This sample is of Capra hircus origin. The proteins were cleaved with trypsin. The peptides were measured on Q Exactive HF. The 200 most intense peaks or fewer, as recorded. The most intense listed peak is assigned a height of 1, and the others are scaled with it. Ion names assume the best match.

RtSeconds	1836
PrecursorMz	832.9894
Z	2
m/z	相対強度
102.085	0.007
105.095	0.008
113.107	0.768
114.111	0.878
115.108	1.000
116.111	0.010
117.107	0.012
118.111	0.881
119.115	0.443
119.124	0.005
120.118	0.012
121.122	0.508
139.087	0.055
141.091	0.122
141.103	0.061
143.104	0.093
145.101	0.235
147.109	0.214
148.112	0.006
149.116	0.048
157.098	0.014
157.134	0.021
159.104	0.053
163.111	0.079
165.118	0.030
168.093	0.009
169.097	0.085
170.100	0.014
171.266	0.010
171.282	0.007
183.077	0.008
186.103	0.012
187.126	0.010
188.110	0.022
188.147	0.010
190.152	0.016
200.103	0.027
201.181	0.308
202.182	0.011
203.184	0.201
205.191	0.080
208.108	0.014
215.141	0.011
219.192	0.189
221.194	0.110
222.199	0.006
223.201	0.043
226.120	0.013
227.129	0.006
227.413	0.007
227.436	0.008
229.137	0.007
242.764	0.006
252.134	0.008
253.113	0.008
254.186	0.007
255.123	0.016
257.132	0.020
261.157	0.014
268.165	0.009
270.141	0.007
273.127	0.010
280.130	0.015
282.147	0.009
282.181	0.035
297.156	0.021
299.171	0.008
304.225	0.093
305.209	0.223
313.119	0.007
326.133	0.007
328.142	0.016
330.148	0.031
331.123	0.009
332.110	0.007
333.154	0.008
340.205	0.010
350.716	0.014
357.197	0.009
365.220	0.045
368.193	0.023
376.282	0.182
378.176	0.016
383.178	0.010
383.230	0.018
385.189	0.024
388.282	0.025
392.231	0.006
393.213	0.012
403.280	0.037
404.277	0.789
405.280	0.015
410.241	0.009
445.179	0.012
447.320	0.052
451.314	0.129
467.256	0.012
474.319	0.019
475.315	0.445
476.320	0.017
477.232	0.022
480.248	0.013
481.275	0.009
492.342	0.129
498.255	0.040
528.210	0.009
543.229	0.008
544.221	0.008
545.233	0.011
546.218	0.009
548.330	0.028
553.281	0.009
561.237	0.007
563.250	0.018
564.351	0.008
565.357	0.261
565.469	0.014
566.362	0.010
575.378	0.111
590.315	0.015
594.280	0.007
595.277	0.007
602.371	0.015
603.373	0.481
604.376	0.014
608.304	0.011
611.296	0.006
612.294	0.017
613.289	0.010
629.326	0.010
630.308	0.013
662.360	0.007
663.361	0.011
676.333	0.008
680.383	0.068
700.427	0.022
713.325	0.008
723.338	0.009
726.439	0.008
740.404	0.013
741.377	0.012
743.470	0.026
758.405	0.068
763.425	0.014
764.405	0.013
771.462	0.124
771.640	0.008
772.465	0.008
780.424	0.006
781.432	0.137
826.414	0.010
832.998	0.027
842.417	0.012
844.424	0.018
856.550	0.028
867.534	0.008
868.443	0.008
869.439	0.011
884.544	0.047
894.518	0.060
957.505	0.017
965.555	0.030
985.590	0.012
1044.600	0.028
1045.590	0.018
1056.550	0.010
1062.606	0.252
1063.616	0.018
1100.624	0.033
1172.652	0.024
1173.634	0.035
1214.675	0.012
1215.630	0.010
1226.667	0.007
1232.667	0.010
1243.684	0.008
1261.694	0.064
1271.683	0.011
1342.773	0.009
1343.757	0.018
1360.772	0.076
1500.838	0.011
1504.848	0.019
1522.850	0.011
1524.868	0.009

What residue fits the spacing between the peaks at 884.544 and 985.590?
Gap: 101.046 | Match: threonine (T) | Residue mass: 101.048

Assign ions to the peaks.
451.314: y1 +K[iTRAQ8plex], 565.357: y2 +N, 680.383: y3 +D, 781.432: y4 +T, 894.518: y5 +I, 965.555: y6 +A, 1062.606: y7 +P, 1261.694: y9 +AQ, 404.277: b1 +[iTRAQ8plex]-V, 475.315: b2 +A, 603.373: b3 +Q, 700.427: b4 +P, 771.462: b5 +A, 884.544: b6 +I, 985.590: b7 +T, 1100.624: b8 +D, 1214.675: b9 +N, 548.330: y2-NH3, 663.361: y3-NH3, 763.425: y4-H2O, 764.405: y4-NH3, 1044.600: y7-H2O, 1045.590: y7-NH3, 1172.652: y8-H2O, 1173.634: y8-NH3, 1243.684: y9-H2O, 376.282: a1, 447.320: a2, 575.378: a3, 743.470: a5, 856.550: a6, 141.103: PA-CO internal, 169.097: PA internal, 200.103: AQ internal, 282.181: PAI internal, 297.156: AQP internal, 331.123: TDN internal, 368.193: AQPA internal, 498.255: PAITD internal, 612.294: PAITDN internal, 305.209: cleaved tag, 113.107: reporter ion, 114.111: reporter ion, 115.108: reporter ion, 116.111: reporter ion, 117.107: reporter ion, 118.111: reporter ion, 119.115: reporter ion, 120.118: reporter ion, 121.122: reporter ion, 170.100: PA internal+i, 405.280: b1+i, 476.320: b2+i, 566.362: y2+i, 604.376: b3+i, 772.465: b5+i, 1063.616: y7+i

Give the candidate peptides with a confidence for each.
1) [iTRAQ8plex]-VAQPAITDNK[iTRAQ8plex] - 99%

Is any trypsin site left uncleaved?
None were missed.

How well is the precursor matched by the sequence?
The calculated m/z is 832.9932, so the error is -4.6 ppm.

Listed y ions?
y1, y2, y3, y4, y5, y6, y7 and y9.